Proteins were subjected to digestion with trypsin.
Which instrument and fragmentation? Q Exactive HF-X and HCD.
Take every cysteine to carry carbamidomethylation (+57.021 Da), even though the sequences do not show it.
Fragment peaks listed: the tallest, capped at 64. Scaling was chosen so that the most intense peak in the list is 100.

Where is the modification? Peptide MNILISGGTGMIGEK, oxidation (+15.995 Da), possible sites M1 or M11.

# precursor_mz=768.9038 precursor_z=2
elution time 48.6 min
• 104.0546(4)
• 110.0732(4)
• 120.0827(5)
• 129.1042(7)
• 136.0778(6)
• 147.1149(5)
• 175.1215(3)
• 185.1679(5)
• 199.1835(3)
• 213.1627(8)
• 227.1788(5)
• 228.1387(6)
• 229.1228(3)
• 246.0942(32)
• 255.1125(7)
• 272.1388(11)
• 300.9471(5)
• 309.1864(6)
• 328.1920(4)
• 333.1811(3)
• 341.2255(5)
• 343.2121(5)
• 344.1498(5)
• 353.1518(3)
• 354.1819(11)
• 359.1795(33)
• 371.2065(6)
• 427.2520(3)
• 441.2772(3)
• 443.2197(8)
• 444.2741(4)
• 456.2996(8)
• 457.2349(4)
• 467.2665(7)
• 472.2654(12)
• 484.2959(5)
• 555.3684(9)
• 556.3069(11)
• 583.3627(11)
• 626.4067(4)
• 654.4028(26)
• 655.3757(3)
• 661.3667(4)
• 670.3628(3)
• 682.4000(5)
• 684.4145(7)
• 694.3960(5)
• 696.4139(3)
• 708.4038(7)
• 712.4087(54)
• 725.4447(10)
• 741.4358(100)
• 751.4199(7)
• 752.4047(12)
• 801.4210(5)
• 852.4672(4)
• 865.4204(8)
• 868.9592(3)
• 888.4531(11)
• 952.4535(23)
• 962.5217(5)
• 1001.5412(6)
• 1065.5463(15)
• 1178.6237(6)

A modification at M11 accounts for b2 at 246.0942, y10 at 952.4535 and y11 at 1065.5463, whereas one at M1 does not. The modification resides on M11; written in full, MNILISGGTGM[Oxidation]IGEK.

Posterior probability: 99%
Matched peaks: 147.1149 [y1], 333.1811 [y3], 865.4204 [y9], 952.4535 [y10], 1065.5463 [y11], 1178.6237 [y12], 246.0942 [b2], 359.1795 [b3], 472.2654 [b4], 129.1042 [y1-H2O], 801.4210 [y9-CH4SO], 888.4531 [y10-CH4SO], 1001.5412 [y11-CH4SO], 341.2255 [int. NIL], 104.0546 [imm(M)]